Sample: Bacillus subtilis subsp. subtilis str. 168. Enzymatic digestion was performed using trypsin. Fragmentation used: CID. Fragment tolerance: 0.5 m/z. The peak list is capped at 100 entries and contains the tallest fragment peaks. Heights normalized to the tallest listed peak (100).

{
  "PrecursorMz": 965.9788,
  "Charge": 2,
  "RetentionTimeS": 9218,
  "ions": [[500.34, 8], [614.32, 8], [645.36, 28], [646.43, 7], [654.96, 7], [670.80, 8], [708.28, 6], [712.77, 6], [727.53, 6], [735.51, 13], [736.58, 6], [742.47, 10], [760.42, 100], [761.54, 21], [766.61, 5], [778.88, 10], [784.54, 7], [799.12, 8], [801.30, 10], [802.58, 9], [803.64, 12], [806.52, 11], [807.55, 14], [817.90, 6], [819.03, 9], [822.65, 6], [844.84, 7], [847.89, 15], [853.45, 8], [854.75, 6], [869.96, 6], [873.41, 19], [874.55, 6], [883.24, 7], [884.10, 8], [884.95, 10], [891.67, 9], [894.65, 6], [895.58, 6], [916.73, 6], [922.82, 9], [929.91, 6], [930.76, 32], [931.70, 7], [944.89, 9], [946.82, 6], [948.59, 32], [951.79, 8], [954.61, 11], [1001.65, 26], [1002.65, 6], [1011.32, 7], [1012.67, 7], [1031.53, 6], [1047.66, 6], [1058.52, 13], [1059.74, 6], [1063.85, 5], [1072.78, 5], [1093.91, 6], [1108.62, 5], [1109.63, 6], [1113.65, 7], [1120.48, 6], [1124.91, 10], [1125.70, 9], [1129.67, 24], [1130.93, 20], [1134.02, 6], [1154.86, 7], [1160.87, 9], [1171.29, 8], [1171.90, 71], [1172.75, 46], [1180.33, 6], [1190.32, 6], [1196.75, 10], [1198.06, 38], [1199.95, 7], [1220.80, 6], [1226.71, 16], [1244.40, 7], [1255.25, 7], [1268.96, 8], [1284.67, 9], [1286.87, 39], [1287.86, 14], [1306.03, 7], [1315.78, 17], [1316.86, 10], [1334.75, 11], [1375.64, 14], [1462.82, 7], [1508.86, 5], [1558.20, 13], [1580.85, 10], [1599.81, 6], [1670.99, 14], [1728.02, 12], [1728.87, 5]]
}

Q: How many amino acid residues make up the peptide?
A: 17 amino acid residues.

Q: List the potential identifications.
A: LLELFWQQIDPTDAGGQ - near certain

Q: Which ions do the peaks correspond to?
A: y7 645.36; y8 760.42; y9 873.41; y10 1001.65; y11 1129.67; y12 1315.78; y13 1462.82; b6 802.58; b7 930.76; b9 1171.90; b10 1286.87; b13 1599.81; b14 1670.99; b15 1728.02; y8-H2O 742.47; b6-H2O 784.54; b9-NH3 1154.86; y7 isotope 646.43; y8 isotope 761.54; y9 isotope 874.55; b7 isotope 931.70; y10 isotope 1002.65; b9 isotope 1172.75; b10 isotope 1287.86; y12 isotope 1316.86; b15 isotope 1728.87

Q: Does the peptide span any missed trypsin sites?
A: Missed cleavages: none.

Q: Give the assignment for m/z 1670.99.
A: Peak m/z 1670.99 -> b14: the first 14 residues (LLELFWQQIDPTDA), charge 1+.

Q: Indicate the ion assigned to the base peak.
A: m/z 760.42 is labelled y8, which refers to the last 8 residues (DPTDAGGQ), charge 1+.